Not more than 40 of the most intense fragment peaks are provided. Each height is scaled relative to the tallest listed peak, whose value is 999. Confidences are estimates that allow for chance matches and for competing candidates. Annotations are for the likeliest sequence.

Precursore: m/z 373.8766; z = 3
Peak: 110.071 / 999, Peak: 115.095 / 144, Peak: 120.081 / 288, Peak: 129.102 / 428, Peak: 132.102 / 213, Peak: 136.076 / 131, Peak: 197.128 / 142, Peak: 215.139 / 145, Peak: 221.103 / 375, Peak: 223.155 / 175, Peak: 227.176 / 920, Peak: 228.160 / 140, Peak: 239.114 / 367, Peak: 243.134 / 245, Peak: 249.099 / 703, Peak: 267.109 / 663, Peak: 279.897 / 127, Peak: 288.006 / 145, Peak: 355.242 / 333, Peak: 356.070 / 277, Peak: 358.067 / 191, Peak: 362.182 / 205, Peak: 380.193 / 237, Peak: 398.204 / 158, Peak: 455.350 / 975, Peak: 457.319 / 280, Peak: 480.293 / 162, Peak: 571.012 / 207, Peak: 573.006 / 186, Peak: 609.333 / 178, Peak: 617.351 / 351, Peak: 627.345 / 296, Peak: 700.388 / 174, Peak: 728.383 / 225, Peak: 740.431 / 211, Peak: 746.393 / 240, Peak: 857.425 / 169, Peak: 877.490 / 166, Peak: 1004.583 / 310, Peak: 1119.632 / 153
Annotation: 132.102 y1 +L, 398.204 y3 +HE, 627.345 y5 +KT, 740.431 y6 +I, 877.490 y7 +H, 243.134 b2 +LE, 380.193 b3 +H, 609.333 y5-H2O, 362.182 b3-H2O, 215.139 a2, 480.293 internal HIKT, 110.071 H immonium
Best match: LEHIKTHEL
P(correct): 99%
Calculated monoisotopic mass: 1118.6084 Da
Source protein: Tyrosine-protein kinase CSK (CSK, P41240)
Protein's organism: Homo sapiens
Observed mass: 1118.608 Da

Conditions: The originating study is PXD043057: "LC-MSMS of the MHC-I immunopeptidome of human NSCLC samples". This sample is of Homo sapiens origin. Sample conditions: material: lung tumor tissue; clinical group: non-small cell lung carcinoma; extract: MHC class I immunoprecipitation (W6/32), eluted peptides. Digestion protocol: none (no protease). Acquired on orbitrap.